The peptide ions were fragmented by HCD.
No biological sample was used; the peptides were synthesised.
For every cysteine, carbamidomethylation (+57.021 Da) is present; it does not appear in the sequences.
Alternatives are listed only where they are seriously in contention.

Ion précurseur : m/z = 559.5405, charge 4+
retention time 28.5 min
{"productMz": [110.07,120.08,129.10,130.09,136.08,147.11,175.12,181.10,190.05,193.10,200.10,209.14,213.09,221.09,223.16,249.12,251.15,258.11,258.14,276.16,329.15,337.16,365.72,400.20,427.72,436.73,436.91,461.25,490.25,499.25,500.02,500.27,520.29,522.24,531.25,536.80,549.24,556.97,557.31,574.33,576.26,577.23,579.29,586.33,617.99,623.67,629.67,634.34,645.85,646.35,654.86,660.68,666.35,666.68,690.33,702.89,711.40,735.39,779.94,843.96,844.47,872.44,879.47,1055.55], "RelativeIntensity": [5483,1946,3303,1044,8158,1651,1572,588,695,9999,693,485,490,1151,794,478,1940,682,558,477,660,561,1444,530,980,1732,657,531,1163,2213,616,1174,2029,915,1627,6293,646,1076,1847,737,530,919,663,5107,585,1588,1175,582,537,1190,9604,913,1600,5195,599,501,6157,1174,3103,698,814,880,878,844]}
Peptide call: GYQEAQHLHVGGLDRLQSAR
Probability correct: 0.99
Mods: none
Theoretical neutral mass: 2234.1305 Da
Precursor error: +1.1 ppm
Intensity explained: 64%
Ions assigned:
175.12 y1
461.25 y4
574.33 y5
365.72 y6++
536.80 y10++
586.33 y11++
654.86 y12++
436.91 y12+++
711.40 y13++
779.94 y14++
520.29 y14+++
843.96 y15++
879.47 y16++
629.67 y17+++
221.09 b2
557.31 y5-NH3
645.85 y12-H2O++
646.35 y12-NH3++
702.89 y13-NH3++
193.10 a2
200.10 internal AQ
223.16 internal HL-CO
251.15 internal HL
258.11 internal QE
329.15 internal QEA
337.16 internal AQH
110.07 imm H
136.08 imm Y